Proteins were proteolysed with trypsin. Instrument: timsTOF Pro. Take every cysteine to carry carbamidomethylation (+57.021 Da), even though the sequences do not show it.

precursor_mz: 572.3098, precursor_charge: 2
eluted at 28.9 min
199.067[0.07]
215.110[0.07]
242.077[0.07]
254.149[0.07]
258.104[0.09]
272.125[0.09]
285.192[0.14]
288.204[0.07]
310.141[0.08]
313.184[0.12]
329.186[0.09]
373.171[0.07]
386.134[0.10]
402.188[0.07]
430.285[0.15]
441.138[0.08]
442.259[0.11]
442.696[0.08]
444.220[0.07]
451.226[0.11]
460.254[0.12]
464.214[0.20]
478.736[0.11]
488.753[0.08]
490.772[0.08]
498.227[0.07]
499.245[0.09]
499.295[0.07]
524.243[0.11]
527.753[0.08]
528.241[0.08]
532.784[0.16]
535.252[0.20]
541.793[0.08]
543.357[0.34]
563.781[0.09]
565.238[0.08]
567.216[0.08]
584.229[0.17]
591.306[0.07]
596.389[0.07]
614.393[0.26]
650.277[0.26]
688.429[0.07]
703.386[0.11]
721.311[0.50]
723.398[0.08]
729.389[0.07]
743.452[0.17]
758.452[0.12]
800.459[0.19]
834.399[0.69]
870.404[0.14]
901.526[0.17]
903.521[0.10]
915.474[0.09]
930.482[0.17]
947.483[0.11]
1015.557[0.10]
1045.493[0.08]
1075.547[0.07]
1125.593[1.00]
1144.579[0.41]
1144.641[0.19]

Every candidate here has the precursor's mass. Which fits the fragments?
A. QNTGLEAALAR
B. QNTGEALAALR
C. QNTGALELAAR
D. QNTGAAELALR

It's B: QNTGEALAALR. Matching the b and y ions to the spectrum gives 5 for A, 8 for B, 5 for C and 5 for D.

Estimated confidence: very strong, 99%
Ions assigned:
ion	m/z
a2	215.110
y2	288.204
y4	430.285
y9-H2O++	442.259
y5	543.357
b6-NH3	584.229
y6	614.393
y7	743.452
y8	800.459
y9	901.526
y10	1015.557